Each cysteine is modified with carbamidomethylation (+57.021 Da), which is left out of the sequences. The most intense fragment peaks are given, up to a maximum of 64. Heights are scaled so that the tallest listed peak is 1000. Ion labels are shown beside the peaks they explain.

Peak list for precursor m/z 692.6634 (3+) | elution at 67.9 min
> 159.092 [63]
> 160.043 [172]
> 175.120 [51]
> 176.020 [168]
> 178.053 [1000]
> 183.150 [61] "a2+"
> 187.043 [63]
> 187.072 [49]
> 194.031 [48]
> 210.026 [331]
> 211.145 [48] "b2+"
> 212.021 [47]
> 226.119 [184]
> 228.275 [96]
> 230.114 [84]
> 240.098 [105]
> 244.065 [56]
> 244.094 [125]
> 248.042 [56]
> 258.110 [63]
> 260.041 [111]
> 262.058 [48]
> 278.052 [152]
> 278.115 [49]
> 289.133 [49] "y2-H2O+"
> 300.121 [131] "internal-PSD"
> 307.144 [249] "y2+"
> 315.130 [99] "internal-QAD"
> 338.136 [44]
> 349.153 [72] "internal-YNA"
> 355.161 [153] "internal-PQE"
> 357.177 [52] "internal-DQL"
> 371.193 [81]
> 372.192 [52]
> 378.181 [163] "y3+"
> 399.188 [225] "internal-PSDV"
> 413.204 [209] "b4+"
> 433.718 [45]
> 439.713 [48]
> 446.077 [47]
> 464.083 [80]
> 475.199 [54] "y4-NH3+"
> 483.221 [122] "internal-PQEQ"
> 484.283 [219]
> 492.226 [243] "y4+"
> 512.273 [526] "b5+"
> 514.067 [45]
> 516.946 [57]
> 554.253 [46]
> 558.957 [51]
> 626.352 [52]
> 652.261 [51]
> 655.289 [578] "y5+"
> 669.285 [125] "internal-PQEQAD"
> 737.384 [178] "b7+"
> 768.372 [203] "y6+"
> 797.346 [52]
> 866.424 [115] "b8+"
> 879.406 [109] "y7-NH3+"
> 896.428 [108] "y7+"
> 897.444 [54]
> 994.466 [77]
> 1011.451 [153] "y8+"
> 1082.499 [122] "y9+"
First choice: LPSDVPQEQADQLYNACK - almost certain
Molecular formula: C88H138N24O32S; Mass error: +2.6 ppm; Matched intensity: 50%; Bond coverage: 13 of 17; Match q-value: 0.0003; Measured neutral mass: 2074.968 Da

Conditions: Organism(s): Temnothorax nylanderi. Protease used: trypsin. Note that the data were acquired on Q Exactive HF with HCD fragmentation.